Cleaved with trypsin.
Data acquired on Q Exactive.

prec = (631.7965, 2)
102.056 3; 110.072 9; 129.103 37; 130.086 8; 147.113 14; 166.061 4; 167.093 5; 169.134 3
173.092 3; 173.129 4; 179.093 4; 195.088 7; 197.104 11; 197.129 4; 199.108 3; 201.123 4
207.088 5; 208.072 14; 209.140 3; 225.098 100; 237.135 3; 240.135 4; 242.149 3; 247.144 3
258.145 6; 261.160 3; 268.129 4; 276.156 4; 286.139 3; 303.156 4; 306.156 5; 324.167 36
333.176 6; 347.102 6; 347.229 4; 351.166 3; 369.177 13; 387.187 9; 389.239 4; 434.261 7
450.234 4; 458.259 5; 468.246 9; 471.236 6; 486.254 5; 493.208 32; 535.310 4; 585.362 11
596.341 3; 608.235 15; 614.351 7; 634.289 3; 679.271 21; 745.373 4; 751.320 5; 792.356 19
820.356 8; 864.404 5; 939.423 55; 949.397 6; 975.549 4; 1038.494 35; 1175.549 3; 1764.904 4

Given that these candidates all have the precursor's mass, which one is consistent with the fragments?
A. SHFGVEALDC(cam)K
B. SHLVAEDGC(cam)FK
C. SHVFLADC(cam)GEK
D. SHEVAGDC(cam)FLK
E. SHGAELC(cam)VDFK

C = SHVFLADC(cam)GEK.

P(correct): 0.99
Interpreted peaks:
m/z 102.056: immonium E
m/z 110.072: immonium H
m/z 129.103: y1-H2O+
m/z 130.086: y1-NH3+
m/z 147.113: y1+
m/z 197.104: a2+
m/z 207.088: b2-H2O+
m/z 209.140: int HV-CO
m/z 225.098: b2+
m/z 237.135: int HV
m/z 247.144: int VF
m/z 258.145: y2-H2O+
m/z 261.160: int FL
m/z 276.156: y2+
m/z 306.156: b3-H2O+
m/z 324.167: b3+
m/z 333.176: y3+
m/z 347.102: int ADC(cam)
m/z 471.236: b4+
m/z 493.208: y4+
m/z 608.235: y5+
m/z 679.271: y6+
m/z 792.356: y7+
m/z 939.423: y8+
m/z 1038.494: y9+
m/z 1175.549: y10+